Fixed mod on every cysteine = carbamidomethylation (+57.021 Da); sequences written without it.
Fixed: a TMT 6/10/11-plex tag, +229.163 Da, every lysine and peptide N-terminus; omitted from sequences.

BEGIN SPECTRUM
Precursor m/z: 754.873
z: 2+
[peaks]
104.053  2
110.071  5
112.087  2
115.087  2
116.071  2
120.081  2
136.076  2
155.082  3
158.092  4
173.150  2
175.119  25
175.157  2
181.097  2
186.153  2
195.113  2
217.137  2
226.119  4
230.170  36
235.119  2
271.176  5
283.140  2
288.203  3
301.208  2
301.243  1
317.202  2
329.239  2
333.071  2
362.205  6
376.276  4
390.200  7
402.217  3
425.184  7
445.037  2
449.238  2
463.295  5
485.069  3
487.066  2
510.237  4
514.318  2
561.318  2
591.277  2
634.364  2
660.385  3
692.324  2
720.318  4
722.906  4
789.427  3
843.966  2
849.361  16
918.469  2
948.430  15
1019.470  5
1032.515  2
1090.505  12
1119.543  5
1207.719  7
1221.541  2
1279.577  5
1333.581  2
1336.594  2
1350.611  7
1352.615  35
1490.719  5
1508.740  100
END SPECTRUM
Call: CSNEEVAAMIR, probability 99%
Modifications: only the fixed ones | Molecular formula: C58[13C]4H106N17[15N]O21S2 | Theoretical neutral mass: 1507.7326 Da | Cleavages seen: 10 of 10 | Source protein: Inverted formin-2 (INF2, Q27J81) | Residues: 650-660 | Organism: Homo sapiens | Residues the ladder does not order: none
Fragment matches:
104.053 → Imm-M
112.087 → Imm-R-NH3
158.092 → y1-NH3
175.119 → y1
230.170 → cleaved tag
271.176 → y2-NH3
288.203 → y2
362.205 → a1
390.200 → b1
402.217 → y3-NH3
449.238 → a2
561.318 → y5
591.277 → b3
660.385 → y6
692.324 → a4
720.318 → b4
789.427 → y7
849.361 → b5
918.469 → y8
948.430 → b6
1019.470 → b7
1032.515 → y9
1090.505 → b8
1119.543 → y10
1221.541 → b9
1508.740 → precursor

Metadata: Organism: Homo sapiens. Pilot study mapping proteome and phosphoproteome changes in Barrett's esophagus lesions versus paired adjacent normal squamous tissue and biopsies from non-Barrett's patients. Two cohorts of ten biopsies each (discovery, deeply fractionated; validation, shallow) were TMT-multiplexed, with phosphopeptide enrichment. The sample: material: esophageal biopsy; multiplexed: Barrett's esophagus, paired adjacent normal and non-Barrett's control biopsies. Protease: trypsin. Tandem mass spectra were obtained on Q Exactive HF-X. These are deconvoluted peaks, so an ion of higher charge, the precursor included, can appear at its 1+ m/z.